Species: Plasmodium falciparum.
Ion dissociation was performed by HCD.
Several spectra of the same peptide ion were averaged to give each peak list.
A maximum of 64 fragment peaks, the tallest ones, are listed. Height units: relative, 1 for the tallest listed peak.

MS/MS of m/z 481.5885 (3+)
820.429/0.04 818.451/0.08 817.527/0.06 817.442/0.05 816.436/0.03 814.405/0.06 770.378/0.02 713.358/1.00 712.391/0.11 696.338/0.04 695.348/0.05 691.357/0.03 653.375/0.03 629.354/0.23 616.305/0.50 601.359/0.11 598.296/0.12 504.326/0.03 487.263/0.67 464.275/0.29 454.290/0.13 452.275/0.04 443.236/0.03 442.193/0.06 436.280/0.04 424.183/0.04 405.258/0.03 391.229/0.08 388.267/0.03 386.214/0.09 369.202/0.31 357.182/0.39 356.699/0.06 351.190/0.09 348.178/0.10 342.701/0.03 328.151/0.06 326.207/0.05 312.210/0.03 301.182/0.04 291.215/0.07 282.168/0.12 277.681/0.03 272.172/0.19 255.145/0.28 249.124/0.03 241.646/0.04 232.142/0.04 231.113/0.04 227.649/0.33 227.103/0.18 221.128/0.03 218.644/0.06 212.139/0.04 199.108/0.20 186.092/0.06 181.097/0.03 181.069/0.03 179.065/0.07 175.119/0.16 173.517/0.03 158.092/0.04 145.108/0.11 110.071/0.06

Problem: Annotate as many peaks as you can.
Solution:
175.12	y1
272.17	y2
386.21	y3
487.26	y4
616.31	y5
713.36	y6
357.18	y6++
814.41	y7
282.17	b1
369.20	b2
241.65	b3++
629.35	b4
158.09	y1-NH3
255.15	y2-NH3
598.30	y5-H2O
695.35	y6-H2O
696.34	y6-NH3
348.18	y6-H2O++
351.19	b2-H2O
464.28	b3-H2O
712.39	b5-H2O
356.70	b5-H2O++
454.29	a3
601.36	a4
181.10	internal-TP-H2O
199.11	internal-TP
221.13	internal-FT-CO
227.10	internal-PE
231.11	internal-FT-H2O
249.12	internal-FT
328.15	internal-TPE
442.19	internal-PETN
110.07	imm. H
145.11	whole tag

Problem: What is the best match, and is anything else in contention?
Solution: {"[+144.1021]-HSIFTPETNPR": 0.99}